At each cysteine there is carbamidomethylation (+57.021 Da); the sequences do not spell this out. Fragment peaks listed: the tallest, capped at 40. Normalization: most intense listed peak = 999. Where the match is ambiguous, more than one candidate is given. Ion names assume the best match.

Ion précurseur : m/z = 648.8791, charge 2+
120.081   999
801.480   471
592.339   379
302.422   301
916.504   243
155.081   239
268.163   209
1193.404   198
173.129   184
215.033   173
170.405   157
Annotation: 801.48: y7 | 916.50: y8 +D | 592.34: y11++ +PGI | 268.16: b3 +LPG
Possible sequences:
* LPGIDGLTLLER	90%
Modifications: none
Formula: C58H101N15O18
Precursor mass error: -1.0 ppm
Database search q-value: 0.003

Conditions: Proteins were proteolysed with trypsin. Acquired on Orbitrap Fusion. Peaks come from MaxQuant's processed lists, in which most multiply charged fragments are given as 1+.